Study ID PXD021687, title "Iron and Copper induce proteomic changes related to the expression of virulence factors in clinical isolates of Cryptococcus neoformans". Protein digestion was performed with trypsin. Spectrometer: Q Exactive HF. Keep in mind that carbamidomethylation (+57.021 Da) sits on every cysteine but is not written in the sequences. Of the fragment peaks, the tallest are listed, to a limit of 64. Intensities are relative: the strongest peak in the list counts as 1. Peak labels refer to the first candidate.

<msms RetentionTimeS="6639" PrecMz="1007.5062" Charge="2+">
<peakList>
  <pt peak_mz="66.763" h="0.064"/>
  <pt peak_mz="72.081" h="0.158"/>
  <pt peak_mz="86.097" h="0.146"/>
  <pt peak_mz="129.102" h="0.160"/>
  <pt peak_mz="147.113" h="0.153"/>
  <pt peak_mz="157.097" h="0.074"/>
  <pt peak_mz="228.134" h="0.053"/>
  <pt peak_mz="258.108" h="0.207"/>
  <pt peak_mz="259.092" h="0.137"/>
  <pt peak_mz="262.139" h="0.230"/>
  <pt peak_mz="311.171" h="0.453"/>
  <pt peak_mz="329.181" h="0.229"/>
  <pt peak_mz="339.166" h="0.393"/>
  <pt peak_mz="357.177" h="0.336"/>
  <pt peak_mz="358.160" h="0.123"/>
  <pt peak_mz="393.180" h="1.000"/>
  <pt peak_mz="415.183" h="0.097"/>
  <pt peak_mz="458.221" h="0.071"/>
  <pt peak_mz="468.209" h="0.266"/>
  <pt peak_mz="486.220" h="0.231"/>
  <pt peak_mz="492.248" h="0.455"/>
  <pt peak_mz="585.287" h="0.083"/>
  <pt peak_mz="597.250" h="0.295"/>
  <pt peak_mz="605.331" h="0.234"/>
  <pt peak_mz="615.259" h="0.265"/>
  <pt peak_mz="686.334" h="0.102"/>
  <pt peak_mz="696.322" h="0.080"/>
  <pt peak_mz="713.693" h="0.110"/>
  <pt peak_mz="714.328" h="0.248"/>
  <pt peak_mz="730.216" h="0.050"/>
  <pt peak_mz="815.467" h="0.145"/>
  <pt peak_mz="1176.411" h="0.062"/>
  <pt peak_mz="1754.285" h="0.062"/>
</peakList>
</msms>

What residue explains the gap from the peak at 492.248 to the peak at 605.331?
It works out to 113.083, which fits leucine or isoleucine (L/I) (residue mass 113.084).

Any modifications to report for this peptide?
No, there is none to report.

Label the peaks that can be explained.
72.081 -> Imm-V, 86.097 -> Imm-L/I, 129.102 -> y(1)-H2O, 147.113 -> y(1), 157.097 -> int GV, 228.134 -> int VQ, 258.108 -> b(3), 259.092 -> int EE, 262.139 -> y(2), 329.181 -> a(4), 339.166 -> b(4)-H2O, 357.177 -> b(4), 358.160 -> int VEE, 393.180 -> y(3), 415.183 -> int GVEE, 458.221 -> a(5), 468.209 -> b(5)-H2O, 486.220 -> b(5), 492.248 -> y(4), 597.250 -> b(6)-H2O, 605.331 -> y(5), 615.259 -> b(6), 686.334 -> a(7), 696.322 -> b(7)-H2O, 714.328 -> b(7), 815.467 -> y(7)

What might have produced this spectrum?
EAGVEEVQLDEPILVMDK (prob. 0.99)

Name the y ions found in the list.
y1, y2, y3, y4, y5 and y7.

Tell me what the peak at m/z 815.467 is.
The identity of the m/z 815.467 peak is y(7): the last 7 residues (PILVMDK), charge 1+.

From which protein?
5-methyltetrahydropteroyltriglutamate--homocysteine S-methyltransferase (CNAG_01890, J9VXF1), residues 203 to 220.

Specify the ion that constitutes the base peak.
That peak, m/z 393.180, is y(3): the last 3 residues (MDK), charge 1+.